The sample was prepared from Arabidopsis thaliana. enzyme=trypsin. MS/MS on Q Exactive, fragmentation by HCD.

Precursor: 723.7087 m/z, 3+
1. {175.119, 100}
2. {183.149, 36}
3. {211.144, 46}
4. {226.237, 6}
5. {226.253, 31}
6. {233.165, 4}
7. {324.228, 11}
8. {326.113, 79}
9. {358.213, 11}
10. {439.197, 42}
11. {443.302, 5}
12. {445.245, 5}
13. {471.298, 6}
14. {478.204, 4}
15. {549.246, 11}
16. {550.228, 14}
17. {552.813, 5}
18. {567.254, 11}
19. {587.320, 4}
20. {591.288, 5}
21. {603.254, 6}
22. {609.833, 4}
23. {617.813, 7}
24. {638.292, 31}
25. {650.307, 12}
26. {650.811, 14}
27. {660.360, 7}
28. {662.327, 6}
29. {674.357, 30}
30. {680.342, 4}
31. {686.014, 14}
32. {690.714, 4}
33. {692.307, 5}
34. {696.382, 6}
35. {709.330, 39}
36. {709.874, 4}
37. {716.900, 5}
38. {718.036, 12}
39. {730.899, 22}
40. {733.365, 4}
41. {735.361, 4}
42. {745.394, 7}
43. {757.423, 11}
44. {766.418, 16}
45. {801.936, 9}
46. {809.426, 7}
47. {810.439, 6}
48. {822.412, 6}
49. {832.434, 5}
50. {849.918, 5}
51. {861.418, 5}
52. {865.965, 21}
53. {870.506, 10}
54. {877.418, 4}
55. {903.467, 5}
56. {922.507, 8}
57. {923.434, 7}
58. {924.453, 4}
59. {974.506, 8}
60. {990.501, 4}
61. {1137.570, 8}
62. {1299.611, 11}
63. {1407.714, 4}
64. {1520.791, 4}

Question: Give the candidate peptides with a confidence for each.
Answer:
- IPLFSAAGLPHNEIAAQIC(+47.98)R (90%)

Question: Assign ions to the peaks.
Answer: y_1 = 175.119; y_2 = 326.113; y_3 = 439.197; y_4 = 567.254; y_5 = 638.292; y_6 = 709.330; y_7 = 822.412; y_11 = 1299.611; y_11++ = 650.307; y_13++ = 735.361; y_16++ = 849.918; y_19+++ = 686.014; b_2 = 211.144; b_3 = 324.228; b_4 = 471.298; b_8 = 757.423; b_9 = 870.506; b_11++ = 552.813; b_12++ = 609.833; b_13++ = 674.357; b_14++ = 730.899; b_15++ = 766.418; b_16++ = 801.936; b_17++ = 865.965; b_18++ = 922.507; y_4-H2O = 549.246; y_4-NH3 = 550.228; y_6-NH3 = 692.307; a_2 = 183.149; a_4 = 443.302; prec-NH3+++ = 718.036; internal PLF = 358.213; internal PLFS = 445.245; internal PHNE = 478.204; internal PLFSAA = 587.320; internal PHNEI = 591.288; internal PHNEIA = 662.327; y_11++ iso1 = 650.811